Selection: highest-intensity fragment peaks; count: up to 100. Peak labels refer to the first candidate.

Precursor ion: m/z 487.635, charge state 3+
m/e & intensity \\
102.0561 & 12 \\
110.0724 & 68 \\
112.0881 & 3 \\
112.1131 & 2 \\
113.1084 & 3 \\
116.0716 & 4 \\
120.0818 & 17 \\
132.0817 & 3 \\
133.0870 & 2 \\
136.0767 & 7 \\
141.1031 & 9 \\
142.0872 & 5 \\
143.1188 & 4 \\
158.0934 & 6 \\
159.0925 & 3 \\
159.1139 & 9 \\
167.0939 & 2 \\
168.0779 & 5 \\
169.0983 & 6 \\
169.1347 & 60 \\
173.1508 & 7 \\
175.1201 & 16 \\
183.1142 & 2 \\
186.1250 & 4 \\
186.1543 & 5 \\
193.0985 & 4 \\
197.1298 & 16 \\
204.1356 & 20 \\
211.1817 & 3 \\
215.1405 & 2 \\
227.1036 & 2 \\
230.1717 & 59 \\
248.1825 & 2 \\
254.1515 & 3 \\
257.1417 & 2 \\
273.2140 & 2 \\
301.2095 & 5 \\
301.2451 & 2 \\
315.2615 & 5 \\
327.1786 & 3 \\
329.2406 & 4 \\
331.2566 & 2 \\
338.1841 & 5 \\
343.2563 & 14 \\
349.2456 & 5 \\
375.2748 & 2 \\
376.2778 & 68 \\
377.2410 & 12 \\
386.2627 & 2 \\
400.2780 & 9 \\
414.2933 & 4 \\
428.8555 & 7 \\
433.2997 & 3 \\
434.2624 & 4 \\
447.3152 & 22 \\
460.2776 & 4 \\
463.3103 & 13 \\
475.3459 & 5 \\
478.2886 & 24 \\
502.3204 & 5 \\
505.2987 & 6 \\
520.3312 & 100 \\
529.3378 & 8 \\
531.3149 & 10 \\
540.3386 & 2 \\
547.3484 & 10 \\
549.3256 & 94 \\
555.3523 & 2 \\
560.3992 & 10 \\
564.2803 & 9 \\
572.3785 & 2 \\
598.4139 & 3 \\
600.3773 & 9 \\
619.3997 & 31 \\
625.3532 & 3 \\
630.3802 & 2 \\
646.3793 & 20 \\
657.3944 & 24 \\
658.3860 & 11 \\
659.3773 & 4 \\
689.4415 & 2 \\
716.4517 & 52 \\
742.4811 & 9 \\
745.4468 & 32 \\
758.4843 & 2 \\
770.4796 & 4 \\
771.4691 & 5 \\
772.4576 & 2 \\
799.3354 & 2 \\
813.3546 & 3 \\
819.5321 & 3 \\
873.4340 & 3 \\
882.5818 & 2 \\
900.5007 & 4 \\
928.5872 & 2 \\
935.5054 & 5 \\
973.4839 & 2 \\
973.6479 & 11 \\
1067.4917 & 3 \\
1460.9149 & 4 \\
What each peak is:
| m/z | ion |
|---|---|
| 120.0818 | Imm-F |
| 141.1031 | int(AP-CO) |
| 169.0983 | int(AP) |
| 169.1347 | int(PV-CO) |
| 197.1298 | int(PV) |
| 230.1717 | cleaved tag |
| 254.1515 | int(PVG) |
| 349.2456 | a1 |
| 376.2778 | y1 |
| 377.2410 | b1 |
| 460.2776 | b2-H2O |
| 463.3103 | y2 |
| 478.2886 | b2 |
| 502.3204 | y3-H2O |
| 520.3312 | y3 |
| 531.3149 | b3-H2O |
| 549.3256 | b3 |
| 619.3997 | y4 |
| 646.3793 | b4 |
| 716.4517 | y5 |
| 745.4468 | b5 |
Putative peptide: (+229.16)-FTAPVPVGSK(+229.16) (99%)
Modifications: a TMT 6/10/11-plex tag on the N-terminus and a TMT 6/10/11-plex tag on K10; Elemental formula: C63[13C]8H115N13[15N]2O17; Share of listed intensity explained: 57%; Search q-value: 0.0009; Observed mass: 1459.883 Da

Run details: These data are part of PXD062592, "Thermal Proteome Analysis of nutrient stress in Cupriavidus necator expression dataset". Source organism: Cupriavidus necator H16. Sample conditions: strain: H16; material: cells. Enzyme used for proteolysis: trypsin. Acquisition instrument: Q Exactive. Note that fragments of known charge are reported as if singly charged.